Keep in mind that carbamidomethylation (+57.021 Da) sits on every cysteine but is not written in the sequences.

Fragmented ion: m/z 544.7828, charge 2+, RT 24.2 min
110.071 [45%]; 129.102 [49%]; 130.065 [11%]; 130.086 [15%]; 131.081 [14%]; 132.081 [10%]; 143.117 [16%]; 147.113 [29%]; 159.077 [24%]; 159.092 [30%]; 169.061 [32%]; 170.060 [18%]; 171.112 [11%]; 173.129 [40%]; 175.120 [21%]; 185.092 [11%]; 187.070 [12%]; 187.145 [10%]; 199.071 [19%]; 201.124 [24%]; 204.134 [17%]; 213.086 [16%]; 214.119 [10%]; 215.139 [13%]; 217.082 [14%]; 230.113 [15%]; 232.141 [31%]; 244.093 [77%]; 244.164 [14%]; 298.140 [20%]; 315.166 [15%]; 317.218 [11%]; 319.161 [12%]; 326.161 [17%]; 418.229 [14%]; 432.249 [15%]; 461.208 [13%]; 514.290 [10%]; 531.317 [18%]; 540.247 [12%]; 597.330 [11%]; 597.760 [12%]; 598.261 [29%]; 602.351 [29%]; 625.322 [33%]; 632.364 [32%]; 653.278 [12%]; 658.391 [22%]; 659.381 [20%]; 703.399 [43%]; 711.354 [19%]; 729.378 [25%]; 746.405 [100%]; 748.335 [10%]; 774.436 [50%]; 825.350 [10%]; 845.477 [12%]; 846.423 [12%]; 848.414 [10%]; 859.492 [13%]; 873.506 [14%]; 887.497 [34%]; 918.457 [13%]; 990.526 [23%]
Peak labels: y1 147.11; y3 317.22; y4 432.25; y6 632.36; y7 746.41; y8 845.48; b2 187.07; b3 244.09; y1-H2O 129.10; y1-NH3 130.09; y7-NH3 729.38; b2-H2O 169.06; a2 159.08; int(GGV) 214.12; int(NSI) 315.17
Candidate: [Acetyl]-SGGVNSIDAVK (confidence 0.99)
Calculated monoisotopic mass: 1087.5510 Da; Mass error: +0.1 ppm; Intensity explained: 33%; Cleavages seen: 7 of 10; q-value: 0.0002; Observed mass: 1087.551 Da; Order not shown by the fragments: S1-G2, S6-I7, A9-V10
Probable second peptide in the scan: ESVATALVDGK (2+), giving y2 204.13; b2 217.08; y3 319.16; y4 418.23; y5 531.32; y6 602.35; y7 703.40; y8 774.44; y9 873.51

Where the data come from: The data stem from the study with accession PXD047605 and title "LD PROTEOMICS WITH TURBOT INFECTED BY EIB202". The sample was sourced from Scophthalmus maximus. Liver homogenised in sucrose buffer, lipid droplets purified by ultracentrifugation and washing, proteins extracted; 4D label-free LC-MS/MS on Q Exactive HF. Recorded for this sample: material: liver lipid droplets; time: 48 hours post-injection; treatment: PBS injection (control). Proteins were digested with trypsin. Recorded with HCD fragmentation (instrument: Q Exactive HF).